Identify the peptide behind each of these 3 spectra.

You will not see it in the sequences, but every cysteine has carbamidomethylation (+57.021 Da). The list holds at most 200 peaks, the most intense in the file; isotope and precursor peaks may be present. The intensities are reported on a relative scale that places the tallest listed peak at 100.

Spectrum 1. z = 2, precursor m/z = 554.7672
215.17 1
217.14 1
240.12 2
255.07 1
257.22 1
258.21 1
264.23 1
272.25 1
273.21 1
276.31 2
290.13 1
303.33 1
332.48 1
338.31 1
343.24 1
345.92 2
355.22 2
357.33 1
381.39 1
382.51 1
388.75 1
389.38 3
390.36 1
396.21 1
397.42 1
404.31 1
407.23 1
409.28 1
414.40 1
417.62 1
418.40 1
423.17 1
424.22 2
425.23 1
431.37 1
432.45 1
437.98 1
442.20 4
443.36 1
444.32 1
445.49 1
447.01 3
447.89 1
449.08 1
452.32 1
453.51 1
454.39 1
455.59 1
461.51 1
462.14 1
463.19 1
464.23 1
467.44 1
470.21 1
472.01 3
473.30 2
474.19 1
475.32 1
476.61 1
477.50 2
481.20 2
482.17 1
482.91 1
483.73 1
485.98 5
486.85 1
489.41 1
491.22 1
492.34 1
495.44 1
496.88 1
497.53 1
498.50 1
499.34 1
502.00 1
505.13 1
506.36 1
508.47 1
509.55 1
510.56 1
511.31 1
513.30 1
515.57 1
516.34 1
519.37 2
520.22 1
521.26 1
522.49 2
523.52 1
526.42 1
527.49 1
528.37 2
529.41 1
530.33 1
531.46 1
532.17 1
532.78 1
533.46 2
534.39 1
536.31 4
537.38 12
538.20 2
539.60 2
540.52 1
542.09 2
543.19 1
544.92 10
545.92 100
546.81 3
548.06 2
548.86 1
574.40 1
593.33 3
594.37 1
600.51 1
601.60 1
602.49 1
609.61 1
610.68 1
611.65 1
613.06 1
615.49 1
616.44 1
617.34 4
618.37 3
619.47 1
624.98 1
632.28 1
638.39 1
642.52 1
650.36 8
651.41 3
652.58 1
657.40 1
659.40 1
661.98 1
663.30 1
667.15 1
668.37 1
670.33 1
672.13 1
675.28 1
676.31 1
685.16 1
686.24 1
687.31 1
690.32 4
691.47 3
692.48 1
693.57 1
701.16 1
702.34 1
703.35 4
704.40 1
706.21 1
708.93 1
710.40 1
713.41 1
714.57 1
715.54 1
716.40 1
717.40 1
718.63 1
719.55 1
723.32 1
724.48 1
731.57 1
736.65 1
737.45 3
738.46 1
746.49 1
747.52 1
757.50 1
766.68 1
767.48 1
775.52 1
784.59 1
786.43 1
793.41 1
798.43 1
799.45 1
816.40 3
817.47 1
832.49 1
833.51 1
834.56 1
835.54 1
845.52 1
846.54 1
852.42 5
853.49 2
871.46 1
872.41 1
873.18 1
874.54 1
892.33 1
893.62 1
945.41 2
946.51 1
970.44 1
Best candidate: QQDSGGFLEK (90%)
Intensity explained: 7%
Residues whose order the peaks leave open: D3-S4, F7-K10
Fragment matches: y4 536.31; y5 593.33; y6 650.36; y8 852.42; b9-NH3 945.41

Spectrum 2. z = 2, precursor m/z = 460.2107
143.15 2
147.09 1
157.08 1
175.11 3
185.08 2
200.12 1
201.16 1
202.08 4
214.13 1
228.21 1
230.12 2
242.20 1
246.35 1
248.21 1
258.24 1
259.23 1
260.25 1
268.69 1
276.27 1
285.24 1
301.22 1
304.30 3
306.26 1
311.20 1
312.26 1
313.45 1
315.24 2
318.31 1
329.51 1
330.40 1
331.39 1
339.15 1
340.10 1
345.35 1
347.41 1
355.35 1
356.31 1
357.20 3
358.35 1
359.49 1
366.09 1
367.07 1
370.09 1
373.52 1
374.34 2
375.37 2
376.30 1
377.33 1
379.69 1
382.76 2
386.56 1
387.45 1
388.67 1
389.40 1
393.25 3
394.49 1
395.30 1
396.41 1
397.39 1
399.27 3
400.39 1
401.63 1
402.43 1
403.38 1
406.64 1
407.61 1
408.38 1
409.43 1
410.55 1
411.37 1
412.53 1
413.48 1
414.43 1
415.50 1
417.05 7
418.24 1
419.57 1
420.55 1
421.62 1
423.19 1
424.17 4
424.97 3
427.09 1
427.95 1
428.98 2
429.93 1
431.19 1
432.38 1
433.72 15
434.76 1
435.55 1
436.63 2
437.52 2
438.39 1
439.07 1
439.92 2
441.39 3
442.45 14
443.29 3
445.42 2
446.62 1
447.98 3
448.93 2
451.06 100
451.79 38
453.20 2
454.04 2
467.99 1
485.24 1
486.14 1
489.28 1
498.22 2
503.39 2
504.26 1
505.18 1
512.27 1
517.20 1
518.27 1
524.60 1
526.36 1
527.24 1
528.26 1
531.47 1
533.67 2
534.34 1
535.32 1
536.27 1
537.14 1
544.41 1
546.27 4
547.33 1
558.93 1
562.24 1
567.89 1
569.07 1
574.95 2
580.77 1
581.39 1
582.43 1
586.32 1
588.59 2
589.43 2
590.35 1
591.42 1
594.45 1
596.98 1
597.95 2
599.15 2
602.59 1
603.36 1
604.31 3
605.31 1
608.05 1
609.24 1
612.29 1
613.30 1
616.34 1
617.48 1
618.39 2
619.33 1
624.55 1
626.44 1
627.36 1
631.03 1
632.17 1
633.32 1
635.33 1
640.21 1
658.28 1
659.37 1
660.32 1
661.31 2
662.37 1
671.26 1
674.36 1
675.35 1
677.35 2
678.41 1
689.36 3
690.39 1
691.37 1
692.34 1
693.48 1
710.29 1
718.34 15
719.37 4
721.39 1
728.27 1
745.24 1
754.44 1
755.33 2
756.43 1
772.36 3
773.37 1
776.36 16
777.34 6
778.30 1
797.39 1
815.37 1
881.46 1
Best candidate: SNGDELER (90%)
Intensity explained: 7%
Residues whose order the peaks leave open: S1-N2, E5-R8
Fragment matches: y4 546.27; y5 661.31; y6 718.34; b2 202.08; y4-H2O 528.26; y7-NH3 815.37; b5-NH3 486.14; b7-NH3 728.27

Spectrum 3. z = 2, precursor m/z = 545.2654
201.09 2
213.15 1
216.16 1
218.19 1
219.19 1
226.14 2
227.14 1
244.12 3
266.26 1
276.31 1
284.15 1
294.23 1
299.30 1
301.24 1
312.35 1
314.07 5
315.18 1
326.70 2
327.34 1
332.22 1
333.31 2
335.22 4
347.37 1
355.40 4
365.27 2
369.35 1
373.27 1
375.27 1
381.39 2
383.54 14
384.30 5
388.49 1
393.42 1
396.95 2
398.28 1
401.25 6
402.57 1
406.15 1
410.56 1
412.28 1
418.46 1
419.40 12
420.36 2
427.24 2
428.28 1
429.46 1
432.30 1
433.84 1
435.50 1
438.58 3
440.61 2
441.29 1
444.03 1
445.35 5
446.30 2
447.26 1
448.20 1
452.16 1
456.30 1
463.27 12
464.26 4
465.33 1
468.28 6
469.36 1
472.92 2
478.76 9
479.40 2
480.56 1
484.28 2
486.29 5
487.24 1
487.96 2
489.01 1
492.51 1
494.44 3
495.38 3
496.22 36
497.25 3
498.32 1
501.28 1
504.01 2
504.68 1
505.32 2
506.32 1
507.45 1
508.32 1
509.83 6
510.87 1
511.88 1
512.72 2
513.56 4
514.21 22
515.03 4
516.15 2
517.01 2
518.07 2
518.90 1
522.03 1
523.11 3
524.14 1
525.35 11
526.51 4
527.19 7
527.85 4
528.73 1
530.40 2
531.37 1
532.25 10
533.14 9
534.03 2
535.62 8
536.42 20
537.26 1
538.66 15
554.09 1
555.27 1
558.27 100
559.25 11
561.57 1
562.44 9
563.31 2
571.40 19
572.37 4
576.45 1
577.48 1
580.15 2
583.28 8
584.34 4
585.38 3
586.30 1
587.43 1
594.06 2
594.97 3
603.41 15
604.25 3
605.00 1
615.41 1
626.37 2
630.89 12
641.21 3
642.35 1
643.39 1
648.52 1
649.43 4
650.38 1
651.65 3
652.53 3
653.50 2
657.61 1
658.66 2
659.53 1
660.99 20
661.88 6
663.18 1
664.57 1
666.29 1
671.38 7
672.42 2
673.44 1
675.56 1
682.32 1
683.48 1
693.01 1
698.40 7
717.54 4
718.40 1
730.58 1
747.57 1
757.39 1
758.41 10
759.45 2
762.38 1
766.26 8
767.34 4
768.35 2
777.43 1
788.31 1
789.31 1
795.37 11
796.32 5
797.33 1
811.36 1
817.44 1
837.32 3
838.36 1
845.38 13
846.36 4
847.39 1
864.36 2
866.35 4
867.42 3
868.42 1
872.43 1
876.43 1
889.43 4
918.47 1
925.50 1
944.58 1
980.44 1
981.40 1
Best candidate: EAMSIPQDAK (90%)
Intensity explained: 18%
Residues whose order the peaks leave open: E1-A2, P6-K10
Fragment matches: y5 558.27; y6 671.38; y7 758.41; y8 889.43; b2 201.09; b5 532.25; y8-NH3 872.43

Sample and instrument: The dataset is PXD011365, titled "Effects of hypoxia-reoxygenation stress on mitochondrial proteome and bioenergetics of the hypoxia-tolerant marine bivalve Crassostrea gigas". The sample is from Magallana gigas. Sample conditions: material: gill mitochondria; extract: phosphoprotein-enriched mitochondrial proteins. Proteolysis: trypsin.